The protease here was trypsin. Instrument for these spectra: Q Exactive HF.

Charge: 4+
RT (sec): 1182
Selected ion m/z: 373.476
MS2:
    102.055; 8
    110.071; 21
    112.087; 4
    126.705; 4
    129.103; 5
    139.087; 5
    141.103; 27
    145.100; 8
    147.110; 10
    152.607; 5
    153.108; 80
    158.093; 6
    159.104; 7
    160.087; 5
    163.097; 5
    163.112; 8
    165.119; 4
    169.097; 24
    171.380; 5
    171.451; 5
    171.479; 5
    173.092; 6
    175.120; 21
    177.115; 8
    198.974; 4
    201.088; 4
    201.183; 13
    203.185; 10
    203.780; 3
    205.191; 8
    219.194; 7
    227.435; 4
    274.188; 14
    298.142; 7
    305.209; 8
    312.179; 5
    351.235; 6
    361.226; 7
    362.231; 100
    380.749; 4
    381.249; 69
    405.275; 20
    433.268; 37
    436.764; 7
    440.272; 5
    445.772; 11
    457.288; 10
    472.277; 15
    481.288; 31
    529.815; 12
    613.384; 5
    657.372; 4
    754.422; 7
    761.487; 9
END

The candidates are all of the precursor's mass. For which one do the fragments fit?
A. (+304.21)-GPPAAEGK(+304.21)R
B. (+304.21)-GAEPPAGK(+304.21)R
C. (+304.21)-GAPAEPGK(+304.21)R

C
The b and y ion matches total 2 for A, 4 for B and 8 for C.

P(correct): 99%
Fragment ions:
ion	m/z
immonium E	102.055
immonium R-NH3	112.087
int. AP-CO	141.103
y1-NH3	158.093
int. AP	169.097
int. AE-CO	173.092
y1	175.120
int. AE	201.088
whole tag	305.209
b1	362.231
y4++	381.249
a2	405.275
b2	433.268
y5-H2O++	436.764
y5++	445.772
y6-H2O++	472.277
y6++	481.288
y7++	529.815
y4	761.487